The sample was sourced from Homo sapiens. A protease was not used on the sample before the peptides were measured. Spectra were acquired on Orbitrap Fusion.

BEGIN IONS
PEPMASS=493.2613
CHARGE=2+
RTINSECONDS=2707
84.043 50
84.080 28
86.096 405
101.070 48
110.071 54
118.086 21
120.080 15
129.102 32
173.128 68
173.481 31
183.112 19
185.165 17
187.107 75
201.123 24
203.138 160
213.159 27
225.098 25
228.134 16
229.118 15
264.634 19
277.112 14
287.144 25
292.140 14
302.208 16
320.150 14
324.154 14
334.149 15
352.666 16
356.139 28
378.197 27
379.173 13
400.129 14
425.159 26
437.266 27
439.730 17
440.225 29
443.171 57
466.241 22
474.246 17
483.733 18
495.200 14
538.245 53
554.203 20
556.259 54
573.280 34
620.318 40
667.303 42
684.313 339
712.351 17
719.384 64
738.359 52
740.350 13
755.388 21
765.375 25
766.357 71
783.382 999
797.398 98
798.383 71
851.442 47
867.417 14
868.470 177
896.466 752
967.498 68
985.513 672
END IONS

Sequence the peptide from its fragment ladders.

The neutral mass is 984.508 Da for the 2+ precursor at m/z 493.2613.

Start at 1.007 (a proton) and follow the b series from the N-terminus:
b? 356.139: +355.132 = a stretch of undetermined residues
b? 443.171: +87.032 = S
b? 556.259: +113.088 = L/I
b? 684.313: +128.054 = Q
b? 783.382: +99.069 = V
b? 896.466: +113.084 = L/I
Whole peptide (MH+, less water) minus the last b ion: 71.04 = A

Partial sequence: (355.132 Da)SLQVLA. Leu and Ile weigh the same, so both are written L.

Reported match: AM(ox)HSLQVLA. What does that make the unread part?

355.132 Da is AM(ox)H, whose residues add up to 355.131.
Total: 984.506 Da calculated, 984.508 Da from the precursor.

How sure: 0.99
Interpreted peaks: 783.382 = b7+, 896.466 = b8+, 985.513 = parent+, 86.096 = immonium L/I, 684.313 = b6+, 868.470 = a8+, 203.138 = y2+, 766.357 = b7-NH3+, 173.128 = internal-SL-CO, 719.384 = b7-CH4SO+, 443.171 = b4+, 110.071 = immonium H, 556.259 = b5+, 538.245 = b5-H2O+, 101.070 = immonium Q, 620.318 = b6-CH4SO+, 440.225 = b8-NH3++, 356.139 = b3+, 213.159 = internal-VL, 425.159 = b4-H2O+, 765.375 = b7-H2O+, 225.098 = internal-HS, 201.123 = internal-SL, 466.241 = internal-HSLQ, 755.388 = a7+, 183.112 = internal-SL-H2O, 185.165 = internal-VL-CO, 439.730 = b8-H2O++, 228.134 = internal-QV, 302.208 = y3+, 334.149 = b6-NH3++, 292.140 = b3-CH4SO+, 379.173 = b4-CH4SO+